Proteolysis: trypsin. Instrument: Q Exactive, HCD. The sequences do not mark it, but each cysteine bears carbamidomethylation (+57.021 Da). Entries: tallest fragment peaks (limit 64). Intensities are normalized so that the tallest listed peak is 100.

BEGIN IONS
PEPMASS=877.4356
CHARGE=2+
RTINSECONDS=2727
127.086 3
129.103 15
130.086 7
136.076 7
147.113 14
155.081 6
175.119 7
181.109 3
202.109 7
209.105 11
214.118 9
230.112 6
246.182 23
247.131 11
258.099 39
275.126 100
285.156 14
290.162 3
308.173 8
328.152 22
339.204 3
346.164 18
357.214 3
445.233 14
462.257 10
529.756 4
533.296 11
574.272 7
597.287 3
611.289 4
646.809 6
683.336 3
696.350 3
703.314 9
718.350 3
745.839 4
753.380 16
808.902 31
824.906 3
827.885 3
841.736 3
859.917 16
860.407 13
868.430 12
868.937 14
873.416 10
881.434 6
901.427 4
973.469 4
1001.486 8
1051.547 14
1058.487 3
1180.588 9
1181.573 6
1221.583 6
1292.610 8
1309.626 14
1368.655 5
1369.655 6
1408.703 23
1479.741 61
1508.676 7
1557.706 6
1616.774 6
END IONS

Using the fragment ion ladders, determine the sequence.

In neutral form, the 2+ precursor at m/z 877.4356 has a mass of 1752.857 Da.

y series, reading in from the C-terminus, initial value water plus a proton (19.018):
y1 147.113: +128.095 = K
y2 246.182: +99.069 = V
y4 462.257: +216.075 = a gap, perhaps D + T, or E + S
y5 533.296: +71.039 = A
y6 696.350: +163.054 = Y
y7 753.380: +57.030 = G
y8 881.434: +128.054 = Q
y10 1051.547: +170.113 = a gap, perhaps A + V, or G + L/I
y11 1180.588: +129.041 = E
y12 1309.626: +129.038 = E
y13 1408.703: +99.077 = V
y14 1479.741: +71.038 = A
From the end of the y ladder to the whole peptide (MH+): 274.12 = possibly H + H

b ladder, read from the N-terminal end, beginning with a proton (1.007):
b2 275.126: +274.119 = possibly H + H
b3 346.164: +71.038 = A
b4 445.233: +99.069 = V
b5 574.272: +129.039 = E
b6 703.314: +129.042 = E
b8 873.416: +170.102 = a gap, perhaps A + V, or G + L/I
b9 1001.486: +128.070 = Q
b11 1221.583: +220.097 = a gap, perhaps G + Y
b12 1292.610: +71.027 = A
b14 1508.676: +216.066 = a gap, perhaps D + T, or E + S
Last b ion to MH+ minus water: 227.18 = a gap, perhaps K + V

What the steps support is <gap 274.119>AVEE<gap 170.102>QGYA<gap 216.066>VK; they leave the rest open.

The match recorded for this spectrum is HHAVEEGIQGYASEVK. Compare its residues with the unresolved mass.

HH accounts for the 274.119 gap (calc. 274.118).
GI accounts for the 170.102 gap (calc. 170.106).
SE accounts for the 216.066 gap (calc. 216.075).
The whole peptide comes to 1752.843 Da, against 1752.857 measured.

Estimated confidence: near certain, 99%
Fragment ions:
y1-H2O 129.103
y1-NH3 130.086
imm. Y 136.076
y1 147.113
internal-HA-CO 181.109
internal-HA 209.105
y2 246.182
a2 247.131
b2 275.126
internal-HAV 308.173
b3-H2O 328.152
b3 346.164
y3-H2O 357.214
b4 445.233
y4 462.257
b10²⁺ 529.756
y5 533.296
b5 574.272
b11²⁺ 611.289
b12²⁺ 646.809
y6 696.350
b6 703.314
b14-H2O²⁺ 745.839
y7 753.380
y15²⁺ 808.902
precursor-H2O²⁺ 868.430
precursor-H2O²⁺ iso1 868.937
b8 873.416
y8 881.434
b9 1001.486
y10 1051.547
b10 1058.487
y11 1180.588
b11 1221.583
b12 1292.610
y12 1309.626
y13 1408.703
y14 1479.741
b14 1508.676
y15 1616.774